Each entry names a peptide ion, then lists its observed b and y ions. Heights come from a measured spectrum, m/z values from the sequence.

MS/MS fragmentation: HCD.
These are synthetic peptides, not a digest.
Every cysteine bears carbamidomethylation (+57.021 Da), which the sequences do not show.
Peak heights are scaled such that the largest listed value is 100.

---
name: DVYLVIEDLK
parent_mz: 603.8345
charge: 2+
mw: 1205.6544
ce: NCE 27
peak_mz: [147.113, 215.103, 260.197, 358.713, 375.224, 378.166, 491.250, 496.787, 504.266, 590.318, 617.350, 703.403, 716.419, 829.503, 832.445, 992.566]
height: [6, 40, 6, 1, 9, 52, 26, 12, 18, 11, 60, 1, 100, 55, 4, 67]
label: ["y1+", "b2+", "y2+", "y6++", "y3+", "b3+", "b4+", "y8++", "y4+", "b5+", "y5+", "b6+", "y6+", "y7+", "b7+", "y8+"]

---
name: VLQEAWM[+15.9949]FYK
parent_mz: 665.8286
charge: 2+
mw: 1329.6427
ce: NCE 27
peak_mz: [147.113, 213.160, 310.176, 341.218, 395.683, 431.202, 457.245, 470.261, 541.298, 559.752, 604.280, 616.294, 727.377, 790.359, 861.396, 874.413, 990.439, 1021.481, 1118.498, 1184.544, 1231.582]
height: [19, 61, 17, 30, 7, 8, 25, 12, 7, 35, 38, 19, 6, 57, 64, 3, 100, 3, 84, 2, 9]
label: ["y1+", "b2+", "y2+", "b3+", "y5++", "y6++", "y3+", "b4+", "b5+", "y8++", "y4+", "y9++", "b6+", "y5+", "y6+", "b7+", "y7+", "b8+", "y8+", "b9+", "y9+"]

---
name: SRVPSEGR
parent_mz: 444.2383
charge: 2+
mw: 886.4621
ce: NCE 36
peak_mz: [175.119, 232.140, 244.140, 545.268, 644.336, 656.336]
height: [25, 52, 16, 100, 58, 16]
label: ["y1+", "y2+", "b2+", "y5+", "y6+", "b6+"]

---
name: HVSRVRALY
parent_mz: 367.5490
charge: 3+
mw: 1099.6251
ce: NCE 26
peak_mz: [182.081, 237.135, 240.638, 295.165, 368.222, 403.741, 432.756, 460.283, 482.290, 522.303, 621.372]
height: [11, 7, 2, 1, 62, 2, 33, 4, 100, 1, 2]
label: ["y1+", "b2+", "b4++", "y2+", "b6++", "b7++", "y7++", "b8++", "y8++", "y4+", "y5+"]

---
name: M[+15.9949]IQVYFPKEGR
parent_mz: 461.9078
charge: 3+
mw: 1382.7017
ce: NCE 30
peak_mz: [175.119, 232.140, 261.127, 293.669, 361.183, 367.203, 389.185, 448.735, 488.254, 489.278, 498.269, 562.298, 586.331, 618.840, 733.399, 896.462, 995.531]
height: [7, 13, 7, 44, 21, 22, 8, 18, 5, 16, 18, 13, 100, 4, 23, 36, 7]
label: ["y1+", "y2+", "b2+", "y5++", "y3+", "y6++", "b3+", "y7++", "b4+", "y4+", "y8++", "y9++", "y5+", "y10++", "y6+", "y7+", "y8+"]

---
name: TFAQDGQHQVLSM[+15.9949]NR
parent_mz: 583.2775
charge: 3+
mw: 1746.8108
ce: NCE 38
peak_mz: [175.119, 249.123, 289.162, 320.160, 436.197, 500.753, 523.229, 563.246, 593.293, 636.313, 650.807, 735.382, 748.326, 750.355, 863.440, 1000.499]
height: [33, 100, 22, 11, 10, 39, 47, 3, 25, 69, 19, 63, 13, 27, 61, 27]
label: ["y1+", "b2+", "y2+", "b3+", "y3+", "y8++", "y4+", "b5+", "y10++", "y5+", "y11++", "y6+", "b7+", "y13++", "y7+", "y8+"]

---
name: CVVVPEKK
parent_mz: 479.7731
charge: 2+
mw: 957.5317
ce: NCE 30
peak_mz: [147.113, 260.106, 275.208, 359.175, 458.243, 501.303, 600.372, 699.440, 798.508]
height: [30, 55, 28, 52, 23, 100, 38, 88, 10]
label: ["y1+", "b2+", "y2+", "b3+", "b4+", "y4+", "y5+", "y6+", "y7+"]

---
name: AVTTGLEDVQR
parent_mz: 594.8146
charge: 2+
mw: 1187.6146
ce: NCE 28
peak_mz: [171.113, 175.119, 272.160, 303.178, 373.208, 402.246, 459.238, 509.762, 517.273, 646.315, 759.400, 816.421, 917.469, 1018.516]
height: [53, 28, 19, 9, 9, 16, 18, 36, 40, 53, 29, 100, 42, 75]
label: ["b2+", "y1+", "b3+", "y2+", "b4+", "y3+", "y8++", "y9++", "y4+", "y5+", "y6+", "y7+", "y8+", "y9+"]